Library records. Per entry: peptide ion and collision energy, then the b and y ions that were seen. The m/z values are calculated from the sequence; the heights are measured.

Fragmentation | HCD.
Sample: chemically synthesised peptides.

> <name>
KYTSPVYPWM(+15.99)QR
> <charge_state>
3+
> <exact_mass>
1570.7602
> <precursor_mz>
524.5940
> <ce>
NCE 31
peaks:
175.119 | 3.0 <y1>
289.153 | 5.0 <b5²⁺>
292.166 | 3.0 <b2>
303.178 | 4.0 <y2>
318.650 | 2.0 <y4²⁺>
367.176 | 86.0 <y5²⁺>
393.213 | 2.0 <b3>
448.708 | 12.0 <y6²⁺>
450.213 | 14.0 <y3>
480.245 | 22.0 <b4>
577.298 | 10.0 <b5>
636.292 | 26.0 <y4>
676.366 | 82.0 <b6>
733.345 | 100.0 <y5>
839.430 | 15.0 <b7>
896.408 | 12.0 <y6>
END

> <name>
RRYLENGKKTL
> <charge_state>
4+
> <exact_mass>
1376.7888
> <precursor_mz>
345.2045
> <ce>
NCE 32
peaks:
132.102 | 24.0 <y1>
157.108 | 8.0 <b2²⁺>
233.150 | 6.0 <y2>
238.640 | 11.0 <b3²⁺>
295.182 | 34.0 <b4²⁺>
359.703 | 61.0 <b5²⁺>
361.245 | 12.0 <y3>
382.556 | 44.0 <b9³⁺>
416.239 | 12.0 <b10³⁺>
416.725 | 36.0 <b6²⁺>
445.236 | 29.0 <b7²⁺>
509.283 | 100.0 <b8²⁺>
546.361 | 6.0 <y5>
573.331 | 24.0 <b9²⁺>
718.399 | 5.0 <b5>
END

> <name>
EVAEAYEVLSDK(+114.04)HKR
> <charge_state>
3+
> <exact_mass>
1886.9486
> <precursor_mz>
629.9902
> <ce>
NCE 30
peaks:
175.119 | 25.0 <y1>
229.118 | 26.0 <b2>
300.155 | 7.0 <b3>
303.214 | 9.0 <y2>
440.273 | 9.0 <y3>
442.738 | 11.0 <y6²⁺>
499.281 | 21.0 <y7²⁺>
548.815 | 29.0 <y8²⁺>
613.336 | 51.0 <y9²⁺>
663.298 | 6.0 <b6>
682.411 | 13.0 <y4>
694.868 | 84.0 <y10²⁺>
730.386 | 100.0 <y11²⁺>
794.908 | 33.0 <y12²⁺>
797.438 | 11.0 <y5>
830.426 | 78.0 <y13²⁺>
884.470 | 50.0 <y6>
997.554 | 44.0 <y7>
1096.622 | 15.0 <y8>
1225.665 | 12.0 <y9>
END

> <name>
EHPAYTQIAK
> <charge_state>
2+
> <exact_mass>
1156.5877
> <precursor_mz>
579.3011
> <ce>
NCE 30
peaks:
147.113 | 3.0 <y1>
218.150 | 5.0 <y2>
267.109 | 78.0 <b2>
435.199 | 1.0 <b4>
446.250 | 13.0 <y8²⁺>
459.293 | 2.0 <y4>
514.780 | 5.0 <y9²⁺>
560.340 | 3.0 <y5>
598.262 | 2.0 <b5>
723.404 | 6.0 <y6>
794.441 | 5.0 <y7>
827.368 | 2.0 <b7>
891.493 | 100.0 <y8>
940.452 | 2.0 <b8>
1011.489 | 2.0 <b9>
END

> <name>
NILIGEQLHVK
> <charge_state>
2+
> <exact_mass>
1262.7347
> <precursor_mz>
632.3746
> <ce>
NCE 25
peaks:
147.113 | 6.0 <y1>
228.134 | 85.0 <b2>
246.181 | 7.0 <y2>
341.218 | 89.0 <b3>
383.240 | 10.0 <y3>
405.727 | 2.0 <y7²⁺>
454.302 | 15.0 <b4>
462.269 | 5.0 <y8²⁺>
496.324 | 5.0 <y4>
511.324 | 2.0 <b5>
518.811 | 49.0 <y9²⁺>
575.353 | 6.0 <y10²⁺>
624.383 | 7.0 <y5>
640.366 | 2.0 <b6>
753.425 | 8.0 <y6>
768.425 | 2.0 <b7>
810.447 | 100.0 <y7>
881.509 | 2.0 <b8>
923.531 | 72.0 <y8>
1018.568 | 4.0 <b9>
1036.615 | 68.0 <y9>
1117.636 | 4.0 <b10>
END

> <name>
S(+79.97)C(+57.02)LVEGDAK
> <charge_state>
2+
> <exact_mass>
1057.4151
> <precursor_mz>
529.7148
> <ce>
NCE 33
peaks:
147.113 | 12.0 <y1>
218.150 | 50.0 <y2>
309.658 | 2.0 <y6²⁺>
328.036 | 9.0 <b2>
333.177 | 2.0 <y3>
390.198 | 25.0 <y4>
441.120 | 10.0 <b3>
446.216 | 1.0 <y8²⁺>
519.241 | 52.0 <y5>
618.309 | 100.0 <y6>
731.393 | 38.0 <y7>
891.424 | 6.0 <y8>
END

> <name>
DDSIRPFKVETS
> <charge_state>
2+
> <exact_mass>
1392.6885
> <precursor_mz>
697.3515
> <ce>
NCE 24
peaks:
106.050 | 8.0 <y1>
207.098 | 28.0 <y2>
231.061 | 11.0 <b2>
318.093 | 11.0 <b3>
336.140 | 17.0 <y3>
431.177 | 2.0 <b4>
435.209 | 7.0 <y4>
480.251 | 3.0 <b8²⁺>
482.267 | 2.0 <y8²⁺>
529.785 | 35.0 <b9²⁺>
538.809 | 3.0 <y9²⁺>
563.304 | 7.0 <y5>
582.325 | 70.0 <y10²⁺>
587.278 | 36.0 <b5>
594.306 | 100.0 <b10²⁺>
639.838 | 40.0 <y11²⁺>
644.830 | 81.0 <b11²⁺>
807.425 | 10.0 <y7>
831.400 | 16.0 <b7>
959.495 | 28.0 <b8>
963.526 | 3.0 <y8>
1058.563 | 28.0 <b9>
1187.605 | 8.0 <b10>
END

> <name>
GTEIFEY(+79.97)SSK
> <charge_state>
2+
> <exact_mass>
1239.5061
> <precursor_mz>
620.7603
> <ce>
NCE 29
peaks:
147.113 | 2.0 <y1>
159.076 | 10.0 <b2>
234.145 | 2.0 <y2>
288.119 | 25.0 <b3>
321.177 | 5.0 <y3>
401.203 | 5.0 <b4>
420.662 | 11.0 <y6²⁺>
477.204 | 2.0 <y7²⁺>
564.207 | 16.0 <y4>
693.249 | 26.0 <y5>
840.318 | 100.0 <y6>
953.402 | 31.0 <y7>
1082.444 | 9.0 <y8>
END

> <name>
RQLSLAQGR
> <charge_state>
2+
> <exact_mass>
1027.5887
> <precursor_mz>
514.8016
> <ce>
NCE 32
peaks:
175.119 | 51.0 <y1>
232.140 | 10.0 <y2>
243.145 | 2.0 <b4²⁺>
285.167 | 10.0 <b2>
299.687 | 2.0 <b5²⁺>
335.206 | 11.0 <b6²⁺>
360.199 | 8.0 <y3>
398.251 | 12.0 <b3>
427.746 | 9.0 <b8²⁺>
431.236 | 14.0 <y4>
436.751 | 2.0 <y8²⁺>
485.283 | 52.0 <b4>
544.320 | 11.0 <y5>
598.367 | 44.0 <b5>
631.352 | 30.0 <y6>
669.404 | 62.0 <b6>
744.436 | 44.0 <y7>
797.463 | 41.0 <b7>
854.484 | 36.0 <b8>
872.495 | 100.0 <y8>
END

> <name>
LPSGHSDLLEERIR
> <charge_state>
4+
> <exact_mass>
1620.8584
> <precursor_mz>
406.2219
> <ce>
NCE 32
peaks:
175.119 | 21.0 <y1>
211.144 | 2.0 <b2>
222.656 | 8.0 <y3²⁺>
287.177 | 46.0 <y4²⁺>
288.203 | 5.0 <y2>
347.661 | 2.0 <b7²⁺>
351.698 | 4.0 <y5²⁺>
408.240 | 11.0 <y6²⁺>
423.230 | 40.0 <y10³⁺>
442.237 | 17.0 <y11³⁺>
444.304 | 6.0 <y3>
464.782 | 66.0 <y7²⁺>
471.248 | 49.0 <y12³⁺>
503.599 | 21.0 <y13³⁺>
522.296 | 23.0 <y8²⁺>
565.812 | 92.0 <y9²⁺>
573.347 | 7.0 <y4>
634.341 | 24.0 <y10²⁺>
662.852 | 48.0 <y11²⁺>
667.839 | 1.0 <b12²⁺>
694.315 | 5.0 <b7>
706.368 | 100.0 <y12²⁺>
807.400 | 1.0 <b8>
815.473 | 3.0 <y6>
928.557 | 6.0 <y7>
1043.584 | 2.0 <y8>
1130.616 | 3.0 <y9>
END

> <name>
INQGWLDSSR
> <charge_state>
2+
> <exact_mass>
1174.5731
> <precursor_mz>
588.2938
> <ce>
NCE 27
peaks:
175.119 | 3.0 <y1>
228.134 | 39.0 <b2>
262.151 | 4.0 <y2>
349.183 | 24.0 <y3>
356.193 | 17.0 <b3>
382.190 | 2.0 <y6²⁺>
413.214 | 6.0 <b4>
464.210 | 45.0 <y4>
474.730 | 19.0 <y8²⁺>
531.752 | 20.0 <y9²⁺>
577.294 | 71.0 <y5>
599.294 | 6.0 <b5>
712.378 | 2.0 <b6>
763.373 | 33.0 <y6>
820.395 | 100.0 <y7>
948.453 | 55.0 <y8>
1062.496 | 17.0 <y9>
END

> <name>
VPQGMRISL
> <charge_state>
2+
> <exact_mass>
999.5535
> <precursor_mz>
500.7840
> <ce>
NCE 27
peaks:
132.102 | 4.0 <y1>
197.128 | 4.0 <b2>
219.134 | 4.0 <y2>
402.723 | 3.0 <y7²⁺>
435.237 | 2.0 <b8²⁺>
451.250 | 100.0 <y8²⁺>
676.381 | 13.0 <y6>
804.440 | 16.0 <y7>
901.492 | 7.0 <y8>
END

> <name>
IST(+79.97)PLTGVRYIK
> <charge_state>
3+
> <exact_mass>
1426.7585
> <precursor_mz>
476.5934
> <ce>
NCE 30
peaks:
147.113 | 11.0 <y1>
201.123 | 11.0 <b2>
260.197 | 2.0 <y2>
368.229 | 2.0 <y6²⁺>
382.137 | 5.0 <b3>
418.753 | 9.0 <y7²⁺>
423.260 | 1.0 <y3>
475.295 | 10.0 <y8²⁺>
523.821 | 100.0 <y9²⁺>
614.328 | 3.0 <y10²⁺>
657.844 | 15.0 <y11²⁺>
678.430 | 2.0 <y5>
735.451 | 15.0 <y6>
836.499 | 35.0 <y7>
949.583 | 8.0 <y8>
1046.636 | 7.0 <y9>
END

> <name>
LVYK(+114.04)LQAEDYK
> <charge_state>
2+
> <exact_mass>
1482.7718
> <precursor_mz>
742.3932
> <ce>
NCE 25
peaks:
147.113 | 5.0 <y1>
213.160 | 17.0 <b2>
310.176 | 19.0 <y2>
376.223 | 4.0 <b3>
425.203 | 7.0 <y3>
554.246 | 6.0 <y4>
554.785 | 5.0 <y8²⁺>
618.361 | 12.0 <b4>
625.283 | 19.0 <y5>
636.317 | 100.0 <y9²⁺>
685.851 | 15.0 <y10²⁺>
731.445 | 13.0 <b5>
753.341 | 26.0 <y6>
859.504 | 9.0 <b6>
866.425 | 42.0 <y7>
930.541 | 5.0 <b7>
1059.583 | 4.0 <b8>
1108.563 | 20.0 <y8>
1174.610 | 8.0 <b9>
1271.627 | 34.0 <y9>
1337.674 | 4.0 <b10>
1370.695 | 1.0 <y10>
END